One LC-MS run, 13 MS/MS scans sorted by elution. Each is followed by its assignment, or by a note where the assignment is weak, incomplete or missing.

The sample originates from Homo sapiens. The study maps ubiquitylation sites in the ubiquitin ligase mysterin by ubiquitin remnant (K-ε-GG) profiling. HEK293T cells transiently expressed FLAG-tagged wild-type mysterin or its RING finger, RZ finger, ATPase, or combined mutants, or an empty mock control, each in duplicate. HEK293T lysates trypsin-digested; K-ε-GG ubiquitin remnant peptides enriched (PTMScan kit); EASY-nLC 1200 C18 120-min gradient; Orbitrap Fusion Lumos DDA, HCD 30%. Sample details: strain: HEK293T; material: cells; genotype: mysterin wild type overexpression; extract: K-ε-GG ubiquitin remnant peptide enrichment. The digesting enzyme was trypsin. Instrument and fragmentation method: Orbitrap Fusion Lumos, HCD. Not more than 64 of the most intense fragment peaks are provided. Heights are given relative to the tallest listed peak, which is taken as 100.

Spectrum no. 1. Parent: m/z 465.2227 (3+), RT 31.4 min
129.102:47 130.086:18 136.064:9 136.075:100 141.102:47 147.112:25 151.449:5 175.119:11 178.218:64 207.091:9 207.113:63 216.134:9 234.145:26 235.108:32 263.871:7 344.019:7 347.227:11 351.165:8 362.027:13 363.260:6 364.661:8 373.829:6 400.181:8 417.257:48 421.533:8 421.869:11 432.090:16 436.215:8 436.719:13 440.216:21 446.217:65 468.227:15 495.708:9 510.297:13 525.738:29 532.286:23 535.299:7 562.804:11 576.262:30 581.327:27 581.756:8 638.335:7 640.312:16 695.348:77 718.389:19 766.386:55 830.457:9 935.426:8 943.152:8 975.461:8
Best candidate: NKTDGC[Carbamidomethyl]HAYLSK (confidence 0.99)
Interpreted peaks: [(136.075, "Y immonium"), (129.102, "y1-H2O"), (576.262, "y10²⁺"), (525.738, "y9²⁺"), (581.327, "y5"), (234.145, "y2"), (147.112, "y1"), (718.389, "y6"), (130.086, "y1-NH3"), (640.312, "y11²⁺"), (468.227, "y8²⁺"), (510.297, "y4"), (347.227, "y3"), (216.134, "y2-H2O"), (935.426, "y8")]

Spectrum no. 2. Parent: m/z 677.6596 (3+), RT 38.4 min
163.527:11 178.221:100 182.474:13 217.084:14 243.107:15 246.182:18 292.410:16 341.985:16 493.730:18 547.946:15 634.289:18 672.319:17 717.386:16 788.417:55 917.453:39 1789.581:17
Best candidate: N[Deamidated]EK[GG]EQKNQEADVQEVK (confidence 0.50) or NEK[GG]EQKN[Deamidated]QEADVQEVK (confidence 0.15) or NEK[GG]EQ[Deamidated]KNQEADVQEVK (confidence 0.05) or other (confidence 0.30)
Interpreted peaks under the best match: [(788.417, "y7"), (917.453, "y8"), (493.730, "b7²⁺"), (246.182, "y2"), (717.386, "y6"), (243.107, "internal NQ"), (217.084, "a2")]

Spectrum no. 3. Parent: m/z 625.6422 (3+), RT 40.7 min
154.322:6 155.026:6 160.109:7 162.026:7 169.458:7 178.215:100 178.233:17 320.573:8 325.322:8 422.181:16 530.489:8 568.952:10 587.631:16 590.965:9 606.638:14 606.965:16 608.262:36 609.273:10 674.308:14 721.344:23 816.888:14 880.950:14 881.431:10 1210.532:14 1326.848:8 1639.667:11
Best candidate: K[GG]SVVHC[Carbamidomethyl]SK[GG]IWSC[Carbamidomethyl]R (confidence 0.90)
Interpreted peaks: [(608.262, "y4"), (721.344, "y5"), (422.181, "y3"), (816.888, "y12²⁺"), (1210.532, "y8"), (674.308, "y9²⁺")]

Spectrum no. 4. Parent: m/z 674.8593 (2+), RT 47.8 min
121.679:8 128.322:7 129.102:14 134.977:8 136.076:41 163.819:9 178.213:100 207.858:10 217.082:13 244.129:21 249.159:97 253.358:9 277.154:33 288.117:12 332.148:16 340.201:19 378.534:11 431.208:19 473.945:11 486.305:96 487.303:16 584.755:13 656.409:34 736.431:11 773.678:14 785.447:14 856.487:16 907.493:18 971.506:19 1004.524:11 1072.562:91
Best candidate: YITDAEGLPK[GG]K (confidence 0.95)
Interpreted peaks: [(249.159, "a2"), (486.305, "y3"), (1072.562, "y9"), (136.076, "Y immonium"), (656.409, "y5"), (277.154, "b2"), (971.506, "y8"), (856.487, "y7"), (129.102, "y1-H2O"), (785.447, "y6"), (217.082, "internal TD"), (288.117, "internal TDA")]

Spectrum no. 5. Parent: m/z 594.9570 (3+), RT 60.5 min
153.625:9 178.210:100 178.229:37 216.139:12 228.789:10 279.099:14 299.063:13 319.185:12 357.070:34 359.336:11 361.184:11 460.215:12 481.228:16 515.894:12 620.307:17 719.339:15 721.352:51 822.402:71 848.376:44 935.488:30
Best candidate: PDK[GG]TYELTTDNMLK (confidence 0.90)
Interpreted peaks: [(822.402, "y7"), (721.352, "y6"), (848.376, "b6"), (935.488, "y8"), (620.307, "y5"), (481.228, "b7²⁺"), (719.339, "b5"), (361.184, "y6²⁺")]

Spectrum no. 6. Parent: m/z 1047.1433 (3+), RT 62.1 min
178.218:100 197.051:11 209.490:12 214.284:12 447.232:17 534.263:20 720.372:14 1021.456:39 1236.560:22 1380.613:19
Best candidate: LPLSK[GG]GTMDDISQEEGSSQGEDSVSGSQR with an M+1 precursor (confidence 0.60) or other (confidence 0.40)
Interpreted peaks: [(1021.456, "y10"), (1236.560, "y12"), (534.263, "y5"), (1380.613, "y14"), (447.232, "y4"), (720.372, "y7")]

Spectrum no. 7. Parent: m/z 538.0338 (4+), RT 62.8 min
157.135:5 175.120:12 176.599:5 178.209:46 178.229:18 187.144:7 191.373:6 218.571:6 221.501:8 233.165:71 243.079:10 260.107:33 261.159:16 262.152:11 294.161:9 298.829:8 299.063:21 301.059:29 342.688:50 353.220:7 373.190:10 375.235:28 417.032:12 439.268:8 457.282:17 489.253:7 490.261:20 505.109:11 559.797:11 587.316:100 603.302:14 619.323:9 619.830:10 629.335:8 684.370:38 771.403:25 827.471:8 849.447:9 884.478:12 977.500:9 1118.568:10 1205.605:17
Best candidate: DMDSGTVLFEIKKPPVSER with an M+1 precursor (confidence 0.35) or other (confidence 0.65)
Interpreted peaks: [(587.316, "y5"), (342.688, "y6²⁺"), (684.370, "y6"), (490.261, "y4"), (175.120, "y1"), (294.161, "y5²⁺")]

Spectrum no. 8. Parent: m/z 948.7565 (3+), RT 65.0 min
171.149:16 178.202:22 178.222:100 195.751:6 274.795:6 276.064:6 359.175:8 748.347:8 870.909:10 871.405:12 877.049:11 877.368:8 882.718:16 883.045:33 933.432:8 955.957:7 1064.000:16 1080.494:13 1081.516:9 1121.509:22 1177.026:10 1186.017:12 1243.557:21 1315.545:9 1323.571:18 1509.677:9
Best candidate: VVC[Carbamidomethyl]DEN[Deamidated]GSK[GG]GYGFVHFETQEAAER (confidence 0.85) or other (confidence 0.15)
Interpreted peaks: [(883.045, "y22³⁺ isotope"), (1121.509, "y19²⁺"), (1243.557, "y21²⁺"), (1323.571, "y22²⁺"), (1064.000, "y18²⁺"), (882.718, "y22³⁺"), (171.149, "a2"), (1080.494, "y9"), (871.405, "y15²⁺ isotope"), (1186.017, "y20²⁺"), (870.909, "y15²⁺"), (1177.026, "y20-H2O²⁺"), (933.432, "y8"), (359.175, "b3")]

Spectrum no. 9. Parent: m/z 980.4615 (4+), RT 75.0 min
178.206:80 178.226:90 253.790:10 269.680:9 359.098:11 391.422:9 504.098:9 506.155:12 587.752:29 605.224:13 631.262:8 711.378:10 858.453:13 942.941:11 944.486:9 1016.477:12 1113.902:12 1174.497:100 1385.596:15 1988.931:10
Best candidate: C[Carbamidomethyl]SEEVSPM[Oxidation]QLIK[GG]QNIFGPSQK[GG]VPGGEQEDAESR (confidence 0.35) or other (confidence 0.65)
Interpreted peaks: [(1174.497, "y11"), (587.752, "y11²⁺"), (605.224, "b5"), (1016.477, "y18²⁺"), (506.155, "b4"), (942.941, "y17²⁺"), (359.098, "b3-H2O")]

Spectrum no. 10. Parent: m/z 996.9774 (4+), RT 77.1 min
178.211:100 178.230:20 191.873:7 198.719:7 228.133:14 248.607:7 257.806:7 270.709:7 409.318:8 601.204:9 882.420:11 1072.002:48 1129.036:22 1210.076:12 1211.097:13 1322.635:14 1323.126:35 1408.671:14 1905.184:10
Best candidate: NLVFSSSATVYGNPQYLPLDEAHPTGGC[Carbamidomethyl]TNPYGK[GG]SK with an M+1 precursor (confidence 0.50) or NLVFSSSATVYGNPQYLPLDEAHPTGGC[Carbamidomethyl]TNPYGKSK[GG] with an M+1 precursor (confidence 0.05) or other (confidence 0.45)
Interpreted peaks under the best match: [(1072.002, "y19²⁺"), (1323.126, "y23²⁺ isotope"), (1408.671, "b27²⁺"), (1322.635, "y23²⁺"), (228.133, "b2"), (1210.076, "y21²⁺")]

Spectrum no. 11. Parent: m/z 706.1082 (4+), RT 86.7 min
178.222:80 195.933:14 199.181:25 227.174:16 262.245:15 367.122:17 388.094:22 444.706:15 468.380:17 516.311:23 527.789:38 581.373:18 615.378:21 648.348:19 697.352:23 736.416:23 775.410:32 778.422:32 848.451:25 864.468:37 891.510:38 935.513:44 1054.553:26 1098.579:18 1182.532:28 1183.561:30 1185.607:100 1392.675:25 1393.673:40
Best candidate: K[GG]HGLEVIYMIEPIDEYC[Carbamidomethyl]VQQLK with an M+2 precursor (confidence 0.90)
Interpreted peaks: [(1185.607, "b9"), (1393.673, "y11 isotope"), (891.510, "b7"), (527.789, "b8²⁺"), (778.422, "b6"), (775.410, "y6"), (1182.532, "y9"), (1054.553, "b8"), (1392.675, "y11"), (516.311, "y4"), (615.378, "y5")]

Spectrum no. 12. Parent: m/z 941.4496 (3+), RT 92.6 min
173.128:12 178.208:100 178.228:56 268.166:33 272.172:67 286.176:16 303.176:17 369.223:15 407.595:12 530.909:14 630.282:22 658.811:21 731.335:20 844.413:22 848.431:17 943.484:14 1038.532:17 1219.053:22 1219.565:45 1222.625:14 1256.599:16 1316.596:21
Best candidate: AGMFVSK[GG]FFGGYVPEM[Oxidation]VLTPDDQR with an M+1 precursor (confidence 0.90)
Interpreted peaks: [(1219.565, "y10"), (630.282, "y5"), (844.413, "y7"), (1316.596, "y11"), (658.811, "y11²⁺"), (731.335, "y6"), (303.176, "y2"), (943.484, "y8")]

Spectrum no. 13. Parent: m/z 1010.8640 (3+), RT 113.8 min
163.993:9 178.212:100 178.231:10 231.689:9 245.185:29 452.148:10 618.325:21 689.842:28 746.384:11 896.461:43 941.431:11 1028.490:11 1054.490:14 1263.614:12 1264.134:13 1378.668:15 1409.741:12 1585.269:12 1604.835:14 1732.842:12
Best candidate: FLAQLHGEPQQELLQC[Carbamidomethyl]YLK[GG]DFILL (confidence 0.90)
Interpreted peaks: [(896.461, "b8"), (245.185, "y2"), (689.842, "b12²⁺"), (618.325, "internal LK[GG]DF"), (1378.668, "b12"), (1604.835, "b14"), (1263.614, "b20²⁺"), (746.384, "b13²⁺"), (1028.490, "b17²⁺")]